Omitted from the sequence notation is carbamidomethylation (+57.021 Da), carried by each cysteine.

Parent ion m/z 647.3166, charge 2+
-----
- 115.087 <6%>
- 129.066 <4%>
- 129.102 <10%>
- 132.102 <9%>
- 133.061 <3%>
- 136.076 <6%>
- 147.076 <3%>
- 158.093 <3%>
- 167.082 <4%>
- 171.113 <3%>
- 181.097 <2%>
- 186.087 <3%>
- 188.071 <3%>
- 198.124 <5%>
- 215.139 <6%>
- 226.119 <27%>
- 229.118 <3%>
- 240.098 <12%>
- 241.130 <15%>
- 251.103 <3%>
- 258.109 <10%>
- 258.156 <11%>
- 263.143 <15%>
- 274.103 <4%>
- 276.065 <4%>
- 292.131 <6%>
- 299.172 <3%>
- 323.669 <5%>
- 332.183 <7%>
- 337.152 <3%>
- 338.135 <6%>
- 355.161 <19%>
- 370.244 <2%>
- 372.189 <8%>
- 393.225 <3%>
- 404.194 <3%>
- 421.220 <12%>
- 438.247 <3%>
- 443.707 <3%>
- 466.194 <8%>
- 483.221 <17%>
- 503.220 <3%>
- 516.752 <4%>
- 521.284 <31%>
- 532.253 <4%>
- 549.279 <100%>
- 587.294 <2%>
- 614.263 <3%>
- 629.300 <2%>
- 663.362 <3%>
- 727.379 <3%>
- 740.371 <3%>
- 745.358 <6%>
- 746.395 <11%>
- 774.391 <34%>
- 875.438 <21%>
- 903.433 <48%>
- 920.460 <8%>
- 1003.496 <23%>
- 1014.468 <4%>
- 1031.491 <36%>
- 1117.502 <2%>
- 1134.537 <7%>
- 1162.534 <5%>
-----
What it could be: {"TRYQPQEQML": 0.50, "TRYQPQEQMI": 0.50}
Mass alone cannot separate the I and L versions.
Measured neutral mass: 1292.619 Da
Marked peaks for the first candidate: b_4 549.279, b_7 903.433, b_8 1031.491, b_6 774.391, a_4 521.284, int QP 226.119, a_8 1003.496, a_7 875.438, int PQE 355.161, int QPQE 483.221, y_2 263.143, b_2-NH3 241.130, b_3 421.220, int QE-H2O 240.098, b_2 258.156, a_6 746.395, int QE 258.109, y_1 132.102, a_9 1134.537, immonium Y 136.076, int YQ 292.131, y_6 745.358, int QP-CO 198.124, b_9 1162.534, b_5++ 323.669, b_4-NH3 532.253, b_8-NH3 1014.468, b_7-NH3++ 443.707, a_3 393.225, b_3-NH3 404.194, int PQEQM 614.263, int PQE-H2O 337.152, y_4-NH3 503.220, b_5-NH3 629.300

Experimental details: Species: Caenorhabditis elegans. Experimental condition: strain: syp-4::ha(ie29); gfp::cosa-1(meIs8); genotype: HA-tagged SYP-4, GFP-tagged COSA-1; material: meiotic nuclei from germline; time: young adult (48 hours after L1); medium: peptone-enriched nematode growth medium with E. coli OP50; treatment: bait: anti-HA antibody (SYP-4::HA); extract: anti-HA immunoprecipitation, in-gel digestion. Proteins were digested with chymotrypsin.